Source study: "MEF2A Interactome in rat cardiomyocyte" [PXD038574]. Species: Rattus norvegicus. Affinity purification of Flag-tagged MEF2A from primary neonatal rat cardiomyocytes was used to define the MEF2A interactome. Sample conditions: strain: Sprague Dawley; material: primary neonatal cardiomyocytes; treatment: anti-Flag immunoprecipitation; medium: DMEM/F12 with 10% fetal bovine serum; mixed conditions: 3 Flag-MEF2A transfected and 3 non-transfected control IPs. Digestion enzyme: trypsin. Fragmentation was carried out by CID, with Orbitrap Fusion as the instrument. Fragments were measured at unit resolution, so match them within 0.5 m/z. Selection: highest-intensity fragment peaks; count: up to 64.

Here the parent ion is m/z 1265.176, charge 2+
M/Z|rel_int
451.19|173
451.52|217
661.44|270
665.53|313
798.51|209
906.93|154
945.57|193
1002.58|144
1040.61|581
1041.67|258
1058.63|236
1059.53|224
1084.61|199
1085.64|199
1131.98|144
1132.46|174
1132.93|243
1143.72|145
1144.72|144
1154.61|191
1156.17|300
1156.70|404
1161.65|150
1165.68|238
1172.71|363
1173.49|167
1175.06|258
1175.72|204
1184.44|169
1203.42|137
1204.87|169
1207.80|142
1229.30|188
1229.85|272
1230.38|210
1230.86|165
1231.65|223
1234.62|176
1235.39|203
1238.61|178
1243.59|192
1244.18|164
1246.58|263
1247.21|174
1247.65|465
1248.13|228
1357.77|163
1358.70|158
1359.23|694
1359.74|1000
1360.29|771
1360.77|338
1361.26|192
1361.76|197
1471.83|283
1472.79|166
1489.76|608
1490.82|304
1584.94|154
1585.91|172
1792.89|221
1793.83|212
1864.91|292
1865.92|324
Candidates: {"[iTRAQ8plex]-LNEHFLNTTDFLDTIK[iTRAQ8plex]": 0.99}
PTMs: an iTRAQ 8-plex tag on the N-terminus and an iTRAQ 8-plex tag on K16; Calculated mass: 2528.3736 Da; Matched intensity: 29%; Backbone bonds with an ion: 7 of 15; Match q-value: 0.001; Measured neutral mass: 2528.337 Da; Residues the ladder does not order: L1-E3, T8-D10, F11-D13, T14-K16
Assignments:
| m/z | ion |
|---|---|
| 661.44 | b3 |
| 665.53 | y3 |
| 798.51 | b4 |
| 945.57 | b5 |
| 1040.61 | y6 |
| 1058.63 | b6 |
| 1154.61 | b7-H2O |
| 1172.71 | b7 |
| 1357.77 | y9 |
| 1358.70 | y9 M+1 |
| 1471.83 | y10 |
| 1489.76 | b10 |
| 1490.82 | b10 M+1 |
| 1584.94 | y11 |
| 1585.91 | y11 M+1 |
| 1864.91 | b13 |
| 1865.92 | b13 M+1 |